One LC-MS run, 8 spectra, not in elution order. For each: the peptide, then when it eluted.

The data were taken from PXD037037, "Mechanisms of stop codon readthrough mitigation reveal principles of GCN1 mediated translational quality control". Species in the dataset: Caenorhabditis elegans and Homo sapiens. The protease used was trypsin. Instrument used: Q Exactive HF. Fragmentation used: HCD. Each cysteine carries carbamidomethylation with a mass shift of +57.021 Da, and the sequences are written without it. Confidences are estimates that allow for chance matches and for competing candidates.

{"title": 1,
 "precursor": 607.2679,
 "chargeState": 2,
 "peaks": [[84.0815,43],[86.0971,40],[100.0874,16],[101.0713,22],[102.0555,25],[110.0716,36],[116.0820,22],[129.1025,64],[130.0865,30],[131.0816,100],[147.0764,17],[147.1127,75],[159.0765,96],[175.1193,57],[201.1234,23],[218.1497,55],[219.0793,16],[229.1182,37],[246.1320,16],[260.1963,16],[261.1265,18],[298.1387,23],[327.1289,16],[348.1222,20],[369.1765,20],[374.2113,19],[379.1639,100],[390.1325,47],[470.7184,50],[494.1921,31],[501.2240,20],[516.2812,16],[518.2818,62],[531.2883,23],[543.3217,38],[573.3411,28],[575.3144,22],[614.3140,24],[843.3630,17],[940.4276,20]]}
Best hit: SADPNDIGCHK (0.99)
Assigned peaks:
  84.0815 imm K-NH3
  86.0971 imm L/I
  110.0716 imm H
  129.1025 y1-H2O
  130.0865 y1-NH3
  131.0816 a2
  147.1127 y1
  159.0765 b2
  327.1289 internal DPN
  470.7184 y8 2+
  501.2240 y4
  614.3140 y5
  940.4276 y8
Retention time: 17.7 min

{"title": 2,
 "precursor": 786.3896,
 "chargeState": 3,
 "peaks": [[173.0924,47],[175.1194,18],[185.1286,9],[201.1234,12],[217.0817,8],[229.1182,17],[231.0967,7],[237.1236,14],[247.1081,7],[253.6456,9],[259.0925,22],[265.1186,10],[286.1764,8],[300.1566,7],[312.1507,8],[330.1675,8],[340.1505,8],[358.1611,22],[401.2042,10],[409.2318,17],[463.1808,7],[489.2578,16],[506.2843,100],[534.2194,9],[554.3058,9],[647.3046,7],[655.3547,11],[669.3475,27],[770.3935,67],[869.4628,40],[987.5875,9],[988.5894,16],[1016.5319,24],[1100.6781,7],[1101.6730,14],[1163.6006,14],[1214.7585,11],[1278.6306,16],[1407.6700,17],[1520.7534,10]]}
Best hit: TALDTYTALEDFFVTYPPHR (0.99)
Assigned peaks:
  173.0924 b2
  175.1194 y1
  185.1286 internal AL
  201.1234 internal VT
  217.0817 internal DT
  229.1182 internal LD
  237.1236 internal TY-CO
  247.1081 internal TY-H2O
  253.6456 y4 2+
  265.1186 internal TY
  286.1764 b3
  300.1566 internal ALD
  330.1675 internal LDT
  340.1505 internal LED-H2O
  358.1611 internal LED
  401.2042 b4
  409.2318 y3
  489.2578 y4-NH3
  506.2843 y4
  647.3046 b6-H2O
  669.3475 y5
  770.3935 y6
  869.4628 y7
  1016.5319 y8
  1163.6006 y9
  1278.6306 y10
  1407.6700 y11
  1520.7534 y12
Retention time: 142.8 min

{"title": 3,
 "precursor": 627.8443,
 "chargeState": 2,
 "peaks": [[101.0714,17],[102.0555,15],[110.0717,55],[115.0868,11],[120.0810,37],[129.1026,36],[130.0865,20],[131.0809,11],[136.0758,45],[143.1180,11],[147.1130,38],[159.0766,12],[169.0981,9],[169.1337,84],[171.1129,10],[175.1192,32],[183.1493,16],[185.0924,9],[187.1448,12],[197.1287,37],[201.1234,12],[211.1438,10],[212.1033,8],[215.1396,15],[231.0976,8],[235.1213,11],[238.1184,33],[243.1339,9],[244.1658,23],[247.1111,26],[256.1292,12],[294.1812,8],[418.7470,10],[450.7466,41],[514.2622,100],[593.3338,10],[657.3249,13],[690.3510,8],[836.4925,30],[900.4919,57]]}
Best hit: GTPVPLM[Oxidation]EGLPK (0.99)
Assigned peaks:
  102.0555 imm E
  129.1026 y1-H2O
  130.0865 y1-NH3
  131.0809 a2
  147.1130 y1
  159.0766 b2
  238.1184 b3-H2O
  244.1658 y2
  256.1292 b3
  294.1812 internal PVP
  418.7470 y8-CH4SO 2+
  450.7466 y8 2+
  657.3249 internal PLM[Oxidation]EGL
  690.3510 y6
  836.4925 y8-CH4SO
  900.4919 y8
Retention time: 94.3 min

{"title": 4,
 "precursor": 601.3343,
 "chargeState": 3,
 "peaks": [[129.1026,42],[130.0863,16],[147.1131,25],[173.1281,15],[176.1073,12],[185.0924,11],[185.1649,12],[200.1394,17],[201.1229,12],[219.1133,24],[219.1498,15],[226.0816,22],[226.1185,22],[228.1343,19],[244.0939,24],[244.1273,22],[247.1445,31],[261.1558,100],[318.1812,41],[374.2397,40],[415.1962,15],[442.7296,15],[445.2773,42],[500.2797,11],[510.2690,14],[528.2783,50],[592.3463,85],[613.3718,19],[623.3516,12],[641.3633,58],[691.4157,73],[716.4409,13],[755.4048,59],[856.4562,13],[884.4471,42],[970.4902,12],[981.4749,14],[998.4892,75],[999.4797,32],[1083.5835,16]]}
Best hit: ERELLNENIVFAINK (0.99)
Assigned peaks:
  129.1026 y1-H2O
  130.0863 y1-NH3
  147.1131 y1
  200.1394 internal LN-CO
  219.1133 internal FA
  219.1498 internal VF-CO
  226.0816 internal NE-H2O
  228.1343 internal LN
  244.0939 internal NE
  244.1273 y2-NH3
  247.1445 internal VF
  261.1558 y2
  318.1812 internal VFA
  374.2397 y3
  415.1962 b3
  442.7296 b7 2+
  445.2773 y4
  500.2797 a4
  510.2690 b4-H2O
  528.2783 b4
  592.3463 y5
  613.3718 a5
  623.3516 b5-H2O
  641.3633 b5
  691.4157 y6
  755.4048 b6
  856.4562 a7
  884.4471 b7
  970.4902 a8
  998.4892 b8
Retention time: 128.3 min

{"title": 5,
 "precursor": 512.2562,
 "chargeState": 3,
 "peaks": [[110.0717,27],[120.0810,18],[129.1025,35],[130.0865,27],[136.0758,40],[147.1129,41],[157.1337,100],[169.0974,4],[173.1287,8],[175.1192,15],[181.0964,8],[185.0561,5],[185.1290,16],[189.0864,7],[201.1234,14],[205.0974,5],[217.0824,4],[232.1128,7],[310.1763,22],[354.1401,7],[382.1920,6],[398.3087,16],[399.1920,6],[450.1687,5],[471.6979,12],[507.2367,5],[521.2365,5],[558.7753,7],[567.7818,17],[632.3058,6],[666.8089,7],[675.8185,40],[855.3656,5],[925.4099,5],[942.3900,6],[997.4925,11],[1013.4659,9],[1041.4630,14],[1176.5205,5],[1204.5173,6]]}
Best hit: AISEHTERDSVYK (0.99)
Assigned peaks:
  110.0717 imm H
  129.1025 y1-H2O
  130.0865 y1-NH3
  136.0758 imm Y
  147.1129 y1
  157.1337 a2
  173.1287 internal IS-CO
  185.1290 b2
  189.0864 internal SE-CO
  201.1234 internal IS
  217.0824 internal SE
  310.1763 y2
  354.1401 internal SEH
  558.7753 y9-H2O 2+
  567.7818 y9 2+
  632.3058 y10 2+
  666.8089 y11-H2O 2+
  675.8185 y11 2+
  997.4925 y8
Retention time: 24.2 min

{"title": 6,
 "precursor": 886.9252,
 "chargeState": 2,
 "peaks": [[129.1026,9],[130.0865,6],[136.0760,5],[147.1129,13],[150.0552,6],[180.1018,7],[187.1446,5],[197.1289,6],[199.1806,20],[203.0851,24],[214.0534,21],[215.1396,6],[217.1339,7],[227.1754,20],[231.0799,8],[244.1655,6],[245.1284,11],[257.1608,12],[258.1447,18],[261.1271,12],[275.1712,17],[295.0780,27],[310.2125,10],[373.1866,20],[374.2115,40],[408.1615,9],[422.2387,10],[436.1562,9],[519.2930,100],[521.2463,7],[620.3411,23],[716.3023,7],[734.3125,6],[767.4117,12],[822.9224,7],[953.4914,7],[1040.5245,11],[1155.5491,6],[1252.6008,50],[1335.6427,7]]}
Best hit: LLM[Oxidation]M[Oxidation]PDSWFTPFQK (0.99)
Assigned peaks:
  129.1026 y1-H2O
  130.0865 y1-NH3
  147.1129 y1
  199.1806 a2
  217.1339 internal PF-CO
  227.1754 b2
  245.1284 internal PF
  257.1608 y2-H2O
  258.1447 y2-NH3
  261.1271 internal LM[Oxidation]
  275.1712 y2
  295.0780 internal M[Oxidation]M[Oxidation]
  310.2125 b3-CH4SO
  373.1866 internal PFQ
  374.2115 b3
  408.1615 internal LM[Oxidation]M[Oxidation]
  422.2387 y3
  519.2930 y4
  521.2463 b4
  620.3411 y5
  734.3125 internal PDSWFT
  767.4117 y6
  953.4914 y7
  1040.5245 y8
  1155.5491 y9
  1252.6008 y10
  1335.6427 y11-CH4SO
Retention time: 141.7 min

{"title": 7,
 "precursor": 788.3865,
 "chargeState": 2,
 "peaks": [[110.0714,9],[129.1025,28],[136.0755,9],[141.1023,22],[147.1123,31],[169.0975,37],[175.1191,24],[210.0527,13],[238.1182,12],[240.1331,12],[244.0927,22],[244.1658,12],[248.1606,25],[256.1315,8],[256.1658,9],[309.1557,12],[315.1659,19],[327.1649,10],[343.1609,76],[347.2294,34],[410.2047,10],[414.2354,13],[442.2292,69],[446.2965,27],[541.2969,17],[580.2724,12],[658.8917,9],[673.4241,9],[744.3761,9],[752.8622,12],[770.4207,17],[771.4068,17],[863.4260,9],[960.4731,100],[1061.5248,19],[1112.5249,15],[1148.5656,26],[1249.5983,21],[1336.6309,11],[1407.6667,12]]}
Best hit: APASTSTPASSTPGTSR (0.99)
Assigned peaks:
  141.1023 a2
  169.0975 b2
  175.1191 y1
  240.1331 b3
  309.1557 b4-H2O
  327.1649 b4
  343.1609 internal PASS
  410.2047 b5-H2O
  752.8622 y16 2+
  863.4260 y9
  960.4731 y10
  1061.5248 y11
  1148.5656 y12
  1249.5983 y13
  1336.6309 y14
  1407.6667 y15
Retention time: 29.6 min

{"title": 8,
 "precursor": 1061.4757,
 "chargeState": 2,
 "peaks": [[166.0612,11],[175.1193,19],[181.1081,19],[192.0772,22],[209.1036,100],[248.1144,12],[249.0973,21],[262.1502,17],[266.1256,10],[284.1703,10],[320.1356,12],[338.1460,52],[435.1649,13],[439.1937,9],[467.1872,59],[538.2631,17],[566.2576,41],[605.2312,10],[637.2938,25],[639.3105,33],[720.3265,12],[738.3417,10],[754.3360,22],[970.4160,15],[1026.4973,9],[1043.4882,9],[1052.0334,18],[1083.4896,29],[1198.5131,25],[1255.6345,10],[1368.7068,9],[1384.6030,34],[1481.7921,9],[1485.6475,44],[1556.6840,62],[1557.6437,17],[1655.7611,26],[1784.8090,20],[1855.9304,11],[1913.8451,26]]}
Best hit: AHEEVATWDLTDDTFESR (0.99)
Assigned peaks:
  175.1193 y1
  181.1081 a2
  209.1036 b2
  262.1502 y2
  320.1356 b3-H2O
  338.1460 b3
  439.1937 a4
  467.1872 b4
  538.2631 y4
  566.2576 b5
  637.2938 b6
  639.3105 y5
  720.3265 b7-H2O
  738.3417 b7
  754.3360 y6
  970.4160 y8
  1083.4896 y9
  1198.5131 y10
  1384.6030 y11
  1485.6475 y12
  1556.6840 y13
  1655.7611 y14
  1784.8090 y15
  1913.8451 y16
Retention time: 111.9 min